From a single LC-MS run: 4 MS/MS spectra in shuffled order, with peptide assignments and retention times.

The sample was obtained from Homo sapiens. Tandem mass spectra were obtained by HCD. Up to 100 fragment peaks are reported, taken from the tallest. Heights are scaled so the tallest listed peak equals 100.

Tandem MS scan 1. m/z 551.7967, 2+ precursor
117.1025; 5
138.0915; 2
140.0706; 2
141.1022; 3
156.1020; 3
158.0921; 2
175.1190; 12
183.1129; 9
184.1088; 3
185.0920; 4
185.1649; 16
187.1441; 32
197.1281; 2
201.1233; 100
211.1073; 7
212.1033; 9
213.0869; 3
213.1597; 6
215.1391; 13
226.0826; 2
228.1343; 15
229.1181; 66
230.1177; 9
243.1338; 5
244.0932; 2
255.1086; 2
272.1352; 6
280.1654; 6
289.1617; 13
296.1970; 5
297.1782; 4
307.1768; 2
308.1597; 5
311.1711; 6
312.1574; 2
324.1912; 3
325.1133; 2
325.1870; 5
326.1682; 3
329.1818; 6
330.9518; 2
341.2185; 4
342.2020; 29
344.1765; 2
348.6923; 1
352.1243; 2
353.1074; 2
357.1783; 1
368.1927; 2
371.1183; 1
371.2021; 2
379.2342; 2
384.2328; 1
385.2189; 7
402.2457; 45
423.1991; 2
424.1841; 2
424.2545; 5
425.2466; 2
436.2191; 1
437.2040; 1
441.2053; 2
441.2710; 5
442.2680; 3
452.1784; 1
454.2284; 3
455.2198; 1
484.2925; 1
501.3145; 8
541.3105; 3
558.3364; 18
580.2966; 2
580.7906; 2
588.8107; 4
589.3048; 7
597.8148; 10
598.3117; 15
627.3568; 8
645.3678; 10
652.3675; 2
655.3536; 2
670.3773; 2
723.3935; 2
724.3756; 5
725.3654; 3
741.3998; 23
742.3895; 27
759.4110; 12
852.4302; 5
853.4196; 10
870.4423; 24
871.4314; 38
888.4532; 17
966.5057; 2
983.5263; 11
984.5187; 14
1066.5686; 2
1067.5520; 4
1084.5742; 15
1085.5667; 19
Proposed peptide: TLENSGVLNR
How sure: very high
Alternatives: nothing close
Assignments:
mz,ion
402.2457,y(3)
871.4314,y(8)-NH3
187.1441,a(2)
742.3895,y(7)-NH3
870.4423,y(8)-H2O
741.3998,y(7)-H2O
558.3364,y(5)
888.4532,y(8)
185.1649,int(VL-CO)
228.1343,int(LN)
984.5187,y(9)-NH3
289.1617,y(2)
215.1391,b(2)
759.4110,y(7)
175.1190,y(1)
983.5263,y(9)-H2O
645.3678,y(6)
501.3145,y(4)
627.3568,y(6)-H2O
385.2189,y(3)-NH3
213.1597,int(VL)
272.1352,y(2)-NH3
243.1338,int(LE)
326.1682,b(3)-H2O
541.3105,y(5)-NH3
226.0826,int(EN-H2O)
371.2021,y(7)-H2O++
197.1281,b(2)-H2O
158.0921,y(1)-NH3
244.0932,int(EN)
384.2328,y(3)-H2O
436.2191,y(8)-NH3++
357.1783,int(LEN)
484.2925,y(4)-NH3
RT: 54.6 min

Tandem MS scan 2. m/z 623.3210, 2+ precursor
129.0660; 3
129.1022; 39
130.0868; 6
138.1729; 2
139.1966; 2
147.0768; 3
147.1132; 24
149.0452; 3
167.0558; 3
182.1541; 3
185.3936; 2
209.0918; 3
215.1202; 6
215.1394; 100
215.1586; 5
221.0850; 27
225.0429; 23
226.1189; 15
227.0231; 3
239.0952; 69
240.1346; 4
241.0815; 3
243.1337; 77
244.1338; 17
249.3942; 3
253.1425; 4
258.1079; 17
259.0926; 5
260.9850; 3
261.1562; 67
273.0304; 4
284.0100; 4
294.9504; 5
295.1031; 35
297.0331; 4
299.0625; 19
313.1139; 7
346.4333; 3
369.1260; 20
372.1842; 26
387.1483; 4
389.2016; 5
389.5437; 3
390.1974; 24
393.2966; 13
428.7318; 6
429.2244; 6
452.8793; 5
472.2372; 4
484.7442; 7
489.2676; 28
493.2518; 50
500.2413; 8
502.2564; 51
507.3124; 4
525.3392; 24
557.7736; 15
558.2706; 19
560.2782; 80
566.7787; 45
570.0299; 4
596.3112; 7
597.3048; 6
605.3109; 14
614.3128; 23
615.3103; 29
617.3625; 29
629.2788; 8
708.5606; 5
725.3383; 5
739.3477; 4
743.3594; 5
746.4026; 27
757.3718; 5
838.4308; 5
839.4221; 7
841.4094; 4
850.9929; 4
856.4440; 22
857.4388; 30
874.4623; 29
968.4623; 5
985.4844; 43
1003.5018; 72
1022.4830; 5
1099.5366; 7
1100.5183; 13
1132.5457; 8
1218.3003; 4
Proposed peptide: LEEQEKVENK
How sure: very high
Alternatives: nothing close
Assignments:
mz,ion
215.1394,a(2)
243.1337,b(2)
1003.5018,y(8)
261.1562,y(2)
502.2564,y(8)++
493.2518,b(8)++
566.7787,y(9)++
985.4844,b(8)
129.1022,y(1)-H2O
857.4388,y(7)-NH3
617.3625,y(5)
874.4623,y(7)
489.2676,y(4)
746.4026,y(6)
372.1842,y(3)-H2O
147.1132,y(1)
390.1974,y(3)
614.3128,prec-H2O++
856.4440,b(7)
558.2706,y(9)-NH3++
258.1079,int(EQ)
244.1338,y(2)-NH3
557.7736,y(9)-H2O++
629.2788,b(5)
500.2413,b(4)
1132.5457,y(9)
1099.5366,b(9)
839.4221,b(7)-NH3
130.0868,y(1)-NH3
429.2244,y(7)-NH3++
428.7318,b(7)++
968.4623,b(8)-NH3
838.4308,b(7)-H2O
259.0926,int(EE)
757.3718,b(6)
387.1483,int(EEQ)
472.2372,y(4)-NH3
241.0815,int(EE-H2O)
RT: 25.1 min

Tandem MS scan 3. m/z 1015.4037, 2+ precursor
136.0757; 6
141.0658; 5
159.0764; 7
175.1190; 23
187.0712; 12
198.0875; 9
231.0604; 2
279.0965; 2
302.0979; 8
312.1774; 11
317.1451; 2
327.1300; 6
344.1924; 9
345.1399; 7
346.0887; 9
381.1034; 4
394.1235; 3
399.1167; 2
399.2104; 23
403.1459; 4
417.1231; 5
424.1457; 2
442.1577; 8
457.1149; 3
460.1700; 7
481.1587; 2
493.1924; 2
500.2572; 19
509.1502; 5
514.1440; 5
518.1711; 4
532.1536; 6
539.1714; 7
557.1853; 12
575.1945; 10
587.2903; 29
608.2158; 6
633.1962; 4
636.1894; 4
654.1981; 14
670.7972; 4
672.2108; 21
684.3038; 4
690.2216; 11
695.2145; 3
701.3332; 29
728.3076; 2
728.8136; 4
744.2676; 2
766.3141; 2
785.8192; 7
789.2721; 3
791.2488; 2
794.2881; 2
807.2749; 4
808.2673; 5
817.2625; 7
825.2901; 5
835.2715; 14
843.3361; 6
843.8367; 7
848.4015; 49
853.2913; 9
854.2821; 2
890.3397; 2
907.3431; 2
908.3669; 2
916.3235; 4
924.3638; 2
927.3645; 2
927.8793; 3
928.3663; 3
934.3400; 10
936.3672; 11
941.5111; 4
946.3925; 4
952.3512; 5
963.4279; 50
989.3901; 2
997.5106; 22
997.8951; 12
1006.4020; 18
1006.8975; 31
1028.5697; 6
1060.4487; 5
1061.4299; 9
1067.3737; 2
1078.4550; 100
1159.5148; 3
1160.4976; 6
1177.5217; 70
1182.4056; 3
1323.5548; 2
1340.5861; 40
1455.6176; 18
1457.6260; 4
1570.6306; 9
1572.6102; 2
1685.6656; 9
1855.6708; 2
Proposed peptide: GTGEDDDYVDDFNSTSHR
How sure: very high
Alternatives: nothing close
Assignments:
mz,ion
1078.4550,y(9)
1177.5217,y(10)
963.4279,y(8)
848.4015,y(7)
1340.5861,y(11)
1006.8975,prec-NH3++
587.2903,y(5)
701.3332,y(6)
175.1190,y(1)
399.2104,y(3)
672.2108,b(7)-H2O
500.2572,y(4)
1006.4020,prec-H2O++
1455.6176,y(12)
835.2715,b(8)-H2O
187.0712,int(GE)
557.1853,b(6)-H2O
936.3672,y(16)++
312.1774,y(2)
690.2216,b(7)
575.1945,b(6)
934.3400,b(9)-H2O
1685.6656,y(14)
346.0887,int(DDD)
1061.4299,y(9)-NH3
1570.6306,y(13)
198.0875,b(3)-H2O
853.2913,b(8)
442.1577,b(5)-H2O
302.0979,int(GED)
843.8367,y(14)++ M+1
159.0764,b(2)
785.8192,y(13)++
460.1700,b(5)
345.1399,b(4)
136.0757,imm(Y)
1160.4976,y(10)-NH3
843.3361,y(14)++
327.1300,b(4)-H2O
509.1502,int(DDDY)
141.0658,b(2)-H2O
1060.4487,y(9)-H2O
952.3512,b(9)
417.1231,int(GEDD)
825.2901,a(8)
670.7972,y(11)++
946.3925,y(8)-NH3
684.3038,y(6)-NH3
403.1459,int(TGED)
1182.4056,b(11)
1159.5148,y(10)-H2O
394.1235,int(DDY)
1067.3737,b(10)
317.1451,a(4)
279.0965,int(DY)
924.3638,a(9)
1323.5548,y(11)-NH3
231.0604,int(DD)
927.3645,y(16)-H2O++
493.1924,int(DDYV)
728.3076,y(12)++
RT: 34.8 min

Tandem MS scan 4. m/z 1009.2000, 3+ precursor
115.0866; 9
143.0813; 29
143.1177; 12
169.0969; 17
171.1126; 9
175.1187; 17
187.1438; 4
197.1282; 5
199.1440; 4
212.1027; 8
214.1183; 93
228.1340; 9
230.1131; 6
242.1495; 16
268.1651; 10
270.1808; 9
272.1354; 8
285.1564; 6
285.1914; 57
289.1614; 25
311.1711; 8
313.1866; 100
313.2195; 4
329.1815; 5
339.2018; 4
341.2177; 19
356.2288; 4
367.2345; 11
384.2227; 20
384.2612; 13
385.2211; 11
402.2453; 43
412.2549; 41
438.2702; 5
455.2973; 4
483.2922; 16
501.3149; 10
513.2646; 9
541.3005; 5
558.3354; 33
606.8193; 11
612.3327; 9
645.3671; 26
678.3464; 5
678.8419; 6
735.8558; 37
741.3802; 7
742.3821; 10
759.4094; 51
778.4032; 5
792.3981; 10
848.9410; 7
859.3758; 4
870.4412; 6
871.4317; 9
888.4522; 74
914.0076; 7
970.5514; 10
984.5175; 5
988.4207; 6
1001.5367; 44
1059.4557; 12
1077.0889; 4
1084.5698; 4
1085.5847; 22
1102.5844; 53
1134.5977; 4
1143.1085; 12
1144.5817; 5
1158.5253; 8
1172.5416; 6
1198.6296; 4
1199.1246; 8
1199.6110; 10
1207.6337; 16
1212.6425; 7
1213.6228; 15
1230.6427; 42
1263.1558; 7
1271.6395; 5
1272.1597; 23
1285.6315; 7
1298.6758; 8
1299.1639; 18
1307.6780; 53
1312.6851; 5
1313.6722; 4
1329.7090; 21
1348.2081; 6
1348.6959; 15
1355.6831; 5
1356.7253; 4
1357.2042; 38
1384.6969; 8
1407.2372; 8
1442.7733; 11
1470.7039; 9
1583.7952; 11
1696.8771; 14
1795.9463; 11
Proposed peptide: AAAVVAEEDTELRDLLVQTLENSGVLNR
How sure: very high
Alternatives: nothing close
Assignments:
mz,ion
313.1866,b(4)
214.1183,b(3)
888.4522,y(8)
285.1914,a(4)
1307.6780,y(23)++
1102.5844,y(10)
759.4094,y(7)
1001.5367,y(9)
402.2453,y(3)
1230.6427,y(11)
412.2549,b(5)
1357.2042,y(24)++
735.8558,b(14)++
558.3354,y(5)
143.0813,b(2)
645.3671,y(6)
289.1614,y(2)
1272.1597,y(22)++
1085.5847,y(19)++
1329.7090,y(12)
384.2227,int(GVLN)
341.2177,int(LVQ)
1299.1639,y(23)-NH3++
175.1187,y(1)
242.1495,int(AAV)
483.2922,b(6)
1207.6337,y(21)++
1213.6228,y(11)-NH3
1348.6959,y(24)-NH3++
1696.8771,b(16)
384.2612,a(5)
1143.1085,y(20)++
143.1177,int(AV-CO)
1583.7952,b(15)
606.8193,y(11)-H2O++
1795.9463,b(17)
385.2211,y(3)-NH3
970.5514,y(17)++
742.3821,y(7)-NH3
792.3981,b(15)++
501.3149,y(4)
612.3327,b(7)
1470.7039,b(14)
270.1808,int(AVV)
871.4317,y(8)-NH3
171.1126,int(AV)
115.0866,a(2)
228.1340,int(VQ)
272.1354,y(2)-NH3
311.1711,int(VQT-H2O)
1199.1246,y(21)-NH3++
212.1027,int(QT-H2O)
914.0076,y(16)++
848.9410,b(16)++
741.3802,b(8)
1212.6425,y(11)-H2O
870.4412,y(8)-H2O
230.1131,int(QT)
678.8419,b(13)++ M+1
1348.2081,y(24)-H2O++
329.1815,int(VQT)
1312.6851,b(25)++
1355.6831,b(13)
678.3464,b(13)++
984.5175,y(9)-NH3
1198.6296,y(21)-H2O++
455.2973,a(6)
1077.0889,y(19)-NH3++
1134.5977,y(20)-NH3++
1084.5698,y(10)-H2O
199.1440,int(VV)
RT: 61.2 min